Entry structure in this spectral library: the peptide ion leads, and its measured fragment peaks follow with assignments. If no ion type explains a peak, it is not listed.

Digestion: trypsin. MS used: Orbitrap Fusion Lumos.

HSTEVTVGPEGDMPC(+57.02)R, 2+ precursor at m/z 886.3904
110.071	65	immonium H
175.119	7	y1
197.103	10	a2
207.087	19	b2-H2O
225.098	56	b2
258.090	3	internal PC(+57.02)
308.135	8	b3-H2O
318.126	5	y2-NH3
326.145	4	b3
415.174	17	y3-NH3
427.190	4	a4
432.200	17	y3
437.176	14	b4-H2O
455.187	25	b4
526.260	14	a5
536.243	9	b5-H2O
546.215	4	y4-NH3
554.255	22	b5
563.241	80	y4
637.292	23	b6-H2O
655.303	11	b6
726.379	3	a7
735.290	19	y6
754.370	8	b7
793.376	3	b8-H2O
811.386	5	b8
944.363	3	y8-NH3
961.383	31	y8
1001.377	6	y9-NH3
1018.405	100	y9
1117.473	37	y10
1200.501	4	y11-H2O
1209.530	3	b12
1218.521	68	y11
1317.588	27	y12
1428.623	3	y13-H2O
1446.632	15	y13
1529.677	5	y14-H2O
1530.660	3	y14-NH3
1547.683	21	y14
1634.707	22	y15
Match confidence: 0.99

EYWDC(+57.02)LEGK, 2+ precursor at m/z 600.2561
102.055	6	a1
129.102	14	y1-H2O
130.086	5	y1-NH3
136.076	27	immonium Y
147.113	12	y1
159.091	100	immonium W
204.134	37	y2
265.118	75	a2
274.121	7	internal C(+57.02)L
275.101	6	b2-H2O
276.064	9	internal DC(+57.02)
293.112	6	b2
302.113	9	internal WD
315.165	23	y3-H2O
333.176	26	y3
389.146	7	internal DC(+57.02)L
403.164	6	internal C(+57.02)LE
446.260	15	y4
461.183	10	b3-H2O
518.192	5	internal DC(+57.02)LE
576.212	9	b4-H2O
606.287	39	y5
703.309	8	y6-H2O
704.286	6	y6-NH3
721.316	86	y6
889.378	5	y7-H2O
890.369	33	y7-NH3
907.396	72	y7
Match confidence: 0.99

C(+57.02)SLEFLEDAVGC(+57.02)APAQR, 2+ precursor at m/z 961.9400
120.080	3	immonium F
133.043	10	a1
173.128	7	internal SL-CO
175.119	16	y1
183.112	5	internal SL-H2O
201.123	12	internal SL
220.075	10	a2
230.059	13	b2-H2O
243.132	13	internal LE
248.070	24	b2
261.160	4	internal FL
277.117	4	internal EF
297.155	6	internal PAQ
303.177	3	y2
312.157	7	internal SLE-H2O
330.166	10	internal SLE
333.159	5	a3
343.142	39	b3-H2O
358.160	3	internal LED
361.153	34	b3
372.189	3	internal LEF-H2O
374.213	3	y3
390.203	10	internal LEF
454.240	25	y4-NH3
462.199	9	a4
471.267	50	y4
472.185	5	b4-H2O
477.235	5	internal SLEF
490.196	19	b4
525.276	5	y5-NH3
542.304	22	y5
609.266	4	a5
637.264	5	b5
702.335	17	y6
759.355	100	y7
858.423	43	y8
929.461	78	y9
1044.488	60	y10
1156.511	7	y11-NH3
1173.528	82	y11
1286.612	67	y12
1433.681	51	y13
1545.708	3	y14-NH3
1562.718	20	y14
Match confidence: 0.99

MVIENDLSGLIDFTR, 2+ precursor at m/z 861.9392
104.052	10	immonium M
175.118	13	y1
185.164	8	internal VI-CO
203.121	96	a2
213.159	4	internal VI
215.138	12	internal IE-CO
230.076	4	internal ND
231.116	70	b2
243.132	20	internal IE
244.093	4	internal EN
249.122	6	internal FT
259.141	4	y2-NH3
276.166	7	y2
341.110	7	internal END-H2O
343.162	5	internal NDL
344.201	8	b3
357.175	7	internal IEN
359.119	7	internal END
423.234	58	y3
472.203	11	internal IEND
521.235	3	y4-NH3
538.261	24	y4
651.348	19	y5
702.310	4	b6
764.431	7	y6
821.450	47	y7
908.480	100	y8
1021.559	70	y9
1136.591	30	y10
1233.618	7	y11-NH3
1250.633	62	y11
1361.664	26	y12-H2O
1379.678	55	y12
1492.765	28	y13
Match confidence: 0.99